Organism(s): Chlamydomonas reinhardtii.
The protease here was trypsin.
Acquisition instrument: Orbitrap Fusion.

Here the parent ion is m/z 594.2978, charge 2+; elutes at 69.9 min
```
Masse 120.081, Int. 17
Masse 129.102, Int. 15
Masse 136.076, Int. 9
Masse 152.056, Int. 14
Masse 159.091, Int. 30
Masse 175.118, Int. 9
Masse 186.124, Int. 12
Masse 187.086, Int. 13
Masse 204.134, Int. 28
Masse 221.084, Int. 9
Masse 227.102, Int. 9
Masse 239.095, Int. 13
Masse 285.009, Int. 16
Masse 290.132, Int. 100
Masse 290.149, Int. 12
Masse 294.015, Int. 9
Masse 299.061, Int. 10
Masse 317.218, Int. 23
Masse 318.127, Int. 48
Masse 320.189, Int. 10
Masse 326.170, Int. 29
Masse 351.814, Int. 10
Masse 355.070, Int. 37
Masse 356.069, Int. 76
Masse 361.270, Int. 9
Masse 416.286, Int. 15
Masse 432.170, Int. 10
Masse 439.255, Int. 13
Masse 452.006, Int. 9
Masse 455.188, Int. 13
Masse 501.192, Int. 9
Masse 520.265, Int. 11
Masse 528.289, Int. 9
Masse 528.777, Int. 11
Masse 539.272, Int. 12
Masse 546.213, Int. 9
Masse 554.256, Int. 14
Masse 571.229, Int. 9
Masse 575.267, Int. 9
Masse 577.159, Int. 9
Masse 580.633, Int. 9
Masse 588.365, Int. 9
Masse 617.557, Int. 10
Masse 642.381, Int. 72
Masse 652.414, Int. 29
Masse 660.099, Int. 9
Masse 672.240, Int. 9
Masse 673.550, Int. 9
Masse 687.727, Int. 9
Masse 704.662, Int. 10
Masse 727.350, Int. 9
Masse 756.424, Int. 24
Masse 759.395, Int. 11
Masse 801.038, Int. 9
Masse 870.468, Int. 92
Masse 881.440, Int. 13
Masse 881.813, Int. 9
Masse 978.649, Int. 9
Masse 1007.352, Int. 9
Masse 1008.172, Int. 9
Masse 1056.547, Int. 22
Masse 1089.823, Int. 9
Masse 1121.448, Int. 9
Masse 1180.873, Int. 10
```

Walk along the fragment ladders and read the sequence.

Precursor (2+) at m/z 594.2978: neutral mass 1186.581 Da.

Series: y; read from: C-terminus; start: water plus a proton (19.018):
y2 204.134: +185.116 = perhaps G + K (order unknown)
y3 317.218: +113.084 = L/I
y4 416.286: +99.068 = V
y6 642.381: +226.095 = perhaps E + P (order unknown)
y7 756.424: +114.043 = N
y8 870.468: +114.044 = N
y9 1056.547: +186.079 = W
MH+ minus the last y ion: 131.04 = M

b ions, from the N-terminus, starting at a proton (1.007):
b2 318.127: +317.120 = perhaps M + W (order unknown)
b3 432.170: +114.043 = N
b4 546.213: +114.043 = N

From these steps alone: MWNN[226.095 Da]VL[185.116 Da]. Each L may be isoleucine.

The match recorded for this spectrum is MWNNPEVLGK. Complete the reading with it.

PE accounts for the 226.095 gap (calc. 226.095).
GK accounts for the 185.116 gap (calc. 185.116).
Peptide mass: 1186.580 Da (calculated).

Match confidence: 99%
Peak labels: 290.13: a2 | 870.47: y8 | 642.38: y6 | 318.13: b2 | 159.09: imm(W) | 326.17: int. PEV | 204.13: y2 | 756.42: y7 | 317.22: y3 | 1056.55: y9 | 129.10: y1-H2O | 416.29: y4 | 455.19: int. NNPE | 439.26: int. PEVL | 186.12: y2-H2O | 528.78: y9++ | 520.27: y9-NH3++ | 432.17: b3 | 227.10: int. PE | 546.21: b4